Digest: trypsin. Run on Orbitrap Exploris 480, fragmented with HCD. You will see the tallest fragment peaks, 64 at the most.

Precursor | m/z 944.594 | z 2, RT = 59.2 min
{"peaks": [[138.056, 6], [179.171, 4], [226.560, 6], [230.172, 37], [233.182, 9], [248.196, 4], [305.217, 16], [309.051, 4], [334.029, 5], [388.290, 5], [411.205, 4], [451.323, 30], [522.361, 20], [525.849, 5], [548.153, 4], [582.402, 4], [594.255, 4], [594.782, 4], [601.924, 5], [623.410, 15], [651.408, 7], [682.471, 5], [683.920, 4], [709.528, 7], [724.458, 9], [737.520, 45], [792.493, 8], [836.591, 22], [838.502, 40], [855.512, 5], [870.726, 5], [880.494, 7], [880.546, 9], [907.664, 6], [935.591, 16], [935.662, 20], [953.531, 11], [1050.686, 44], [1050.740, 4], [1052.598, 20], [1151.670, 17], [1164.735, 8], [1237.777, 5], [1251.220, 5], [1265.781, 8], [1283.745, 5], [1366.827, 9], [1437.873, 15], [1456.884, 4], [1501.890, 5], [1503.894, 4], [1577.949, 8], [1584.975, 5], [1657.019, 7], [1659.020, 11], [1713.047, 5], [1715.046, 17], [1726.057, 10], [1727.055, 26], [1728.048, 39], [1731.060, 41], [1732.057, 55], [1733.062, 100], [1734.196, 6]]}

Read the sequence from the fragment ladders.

Precursor m/z 944.594, charge 2+, neutral mass 1887.173 Da.

Reading from the C-terminal end, the y series starts at water plus a proton (19.018):
y1 451.323: +432.305 = K(+304.21)
y2 522.361: +71.038 = A
y3 623.410: +101.049 = T
y4 724.458: +101.048 = T
y5 838.502: +114.044 = N
y6 953.531: +115.029 = D
y7 1052.598: +99.067 = V
y8 1151.670: +99.072 = V
Gap between the last y ion and the whole peptide (MH+): 736.51 = K(+304.21) with the terminal +304.21

b series (read from the N-terminus; start 1.007, a proton):
b1 737.520: +736.513 = K(+304.21) with the terminal +304.21
b2 836.591: +99.071 = V
b3 935.662: +99.071 = V
b4 1050.686: +115.024 = D
b5 1164.735: +114.049 = N
b6 1265.781: +101.046 = T
b7 1366.827: +101.046 = T
b8 1437.873: +71.046 = A
Gap from the last b ion to MH+ - H2O: 432.30 = K(+304.21)

The matched peptide reads (tmtpro)-K(tmtpro)VVDNTTAK(tmtpro) and has a calculated mass of 1887.161 Da.

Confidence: almost certain, 99%
Ion assignments:
b1	737.520
b4	1050.686
y5	838.502
y1	451.323
b2	836.591
b3	935.662
y7	1052.598
y2	522.361
y8	1151.670
intact tag	305.217
precursor-H2O(2+)	935.591
y3	623.410
b8	1437.873
y6	953.531
y4	724.458
b7	1366.827
b6	1265.781
b5	1164.735
a1	709.528
a3	907.664
b4(2+)	525.849
a6	1237.777
b7(2+)	683.920